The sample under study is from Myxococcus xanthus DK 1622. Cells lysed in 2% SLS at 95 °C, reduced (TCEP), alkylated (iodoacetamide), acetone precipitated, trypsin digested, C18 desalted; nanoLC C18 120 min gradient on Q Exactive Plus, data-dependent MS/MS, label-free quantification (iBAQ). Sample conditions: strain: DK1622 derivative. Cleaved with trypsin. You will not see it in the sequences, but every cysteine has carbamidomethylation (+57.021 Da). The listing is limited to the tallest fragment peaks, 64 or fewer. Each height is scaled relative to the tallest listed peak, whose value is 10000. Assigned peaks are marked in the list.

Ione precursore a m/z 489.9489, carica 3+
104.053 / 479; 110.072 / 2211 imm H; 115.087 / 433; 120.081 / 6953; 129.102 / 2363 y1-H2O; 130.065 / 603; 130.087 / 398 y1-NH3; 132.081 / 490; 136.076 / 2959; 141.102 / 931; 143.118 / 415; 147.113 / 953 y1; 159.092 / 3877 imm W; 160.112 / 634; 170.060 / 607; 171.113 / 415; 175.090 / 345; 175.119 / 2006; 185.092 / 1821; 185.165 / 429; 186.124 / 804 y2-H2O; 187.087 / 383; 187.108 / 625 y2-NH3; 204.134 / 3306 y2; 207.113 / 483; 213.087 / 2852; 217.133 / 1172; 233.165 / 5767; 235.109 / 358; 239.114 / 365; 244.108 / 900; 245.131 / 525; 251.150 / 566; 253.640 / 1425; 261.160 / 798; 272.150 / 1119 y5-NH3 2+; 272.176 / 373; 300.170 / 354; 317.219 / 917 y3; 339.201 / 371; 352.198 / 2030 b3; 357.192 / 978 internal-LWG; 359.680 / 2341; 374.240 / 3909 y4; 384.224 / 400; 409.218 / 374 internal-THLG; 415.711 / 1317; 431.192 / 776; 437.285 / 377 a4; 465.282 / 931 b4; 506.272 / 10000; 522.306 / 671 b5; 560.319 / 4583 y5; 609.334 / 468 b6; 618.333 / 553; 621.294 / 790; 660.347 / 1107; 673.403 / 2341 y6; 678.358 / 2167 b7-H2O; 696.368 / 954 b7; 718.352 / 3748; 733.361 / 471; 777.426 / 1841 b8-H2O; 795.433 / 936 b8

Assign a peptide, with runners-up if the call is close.
* ITHLGSSVLWGLGK - very high

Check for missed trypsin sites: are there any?
None.